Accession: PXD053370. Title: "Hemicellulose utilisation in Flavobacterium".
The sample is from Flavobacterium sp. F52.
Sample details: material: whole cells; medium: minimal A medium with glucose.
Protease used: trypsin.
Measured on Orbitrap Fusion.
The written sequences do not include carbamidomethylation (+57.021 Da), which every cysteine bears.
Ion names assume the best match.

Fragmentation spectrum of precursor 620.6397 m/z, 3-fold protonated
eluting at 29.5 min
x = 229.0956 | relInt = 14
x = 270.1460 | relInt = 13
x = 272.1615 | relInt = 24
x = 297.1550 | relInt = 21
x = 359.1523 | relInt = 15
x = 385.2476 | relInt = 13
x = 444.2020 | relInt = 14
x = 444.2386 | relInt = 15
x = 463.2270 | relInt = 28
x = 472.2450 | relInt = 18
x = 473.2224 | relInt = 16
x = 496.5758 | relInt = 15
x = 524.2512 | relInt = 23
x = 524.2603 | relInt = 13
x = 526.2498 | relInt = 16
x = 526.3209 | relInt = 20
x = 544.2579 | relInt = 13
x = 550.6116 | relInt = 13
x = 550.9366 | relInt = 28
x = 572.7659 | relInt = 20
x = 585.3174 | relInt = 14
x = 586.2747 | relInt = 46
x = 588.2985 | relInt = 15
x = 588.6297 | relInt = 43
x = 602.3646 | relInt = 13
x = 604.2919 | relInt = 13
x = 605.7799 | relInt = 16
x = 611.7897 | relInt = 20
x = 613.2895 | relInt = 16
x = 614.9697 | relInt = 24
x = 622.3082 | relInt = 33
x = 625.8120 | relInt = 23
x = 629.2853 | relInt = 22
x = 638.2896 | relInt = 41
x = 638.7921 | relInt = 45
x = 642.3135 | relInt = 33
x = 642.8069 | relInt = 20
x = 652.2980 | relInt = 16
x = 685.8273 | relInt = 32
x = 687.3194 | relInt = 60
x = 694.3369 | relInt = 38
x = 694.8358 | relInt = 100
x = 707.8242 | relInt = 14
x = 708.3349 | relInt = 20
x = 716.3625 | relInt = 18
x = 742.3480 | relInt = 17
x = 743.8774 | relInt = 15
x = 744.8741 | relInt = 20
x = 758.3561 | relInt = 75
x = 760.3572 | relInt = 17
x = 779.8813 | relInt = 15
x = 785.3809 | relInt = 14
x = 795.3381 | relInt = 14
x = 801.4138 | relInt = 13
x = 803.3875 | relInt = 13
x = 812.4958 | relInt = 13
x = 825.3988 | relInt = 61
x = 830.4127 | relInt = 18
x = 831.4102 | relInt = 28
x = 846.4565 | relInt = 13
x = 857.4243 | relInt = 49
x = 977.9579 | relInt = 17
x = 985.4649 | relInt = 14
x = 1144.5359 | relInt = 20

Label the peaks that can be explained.
444.2020  y3 +HCK
586.2747  y5 +AA
687.3194  y6 +T
758.3561  y7 +A
857.4243  y8 +V
544.2579  y10 2+ +TE
1144.5359  y11 +G
572.7659  y11 2+
638.2896  y12 2+ +M
694.8358  y13 2+ +L
779.8813  y15 2+ +GL
830.4127  y16 2+ +T
359.1523  b4
472.2450  b5 +L
585.3174  b6 +L
716.3625  b7 +M
629.2853  y12-H2O 2+
685.8273  y13-H2O 2+
985.4649  b10-H2O
614.9697  precursor-NH3 3+
638.7921  y12 2+ isotope

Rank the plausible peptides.
1) AETGLLMGTEVATAAHCK, probability 90%

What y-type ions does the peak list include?
y3, y5, y6, y7, y8, y10, y11, y12, y13, y15 and y16.

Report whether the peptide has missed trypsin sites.
No, none.

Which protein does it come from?
chorismate mutase (NU08_1524, A0A444W0H1, Flavobacterium anhuiense), residues 79 to 96 (shared; other genes: 1).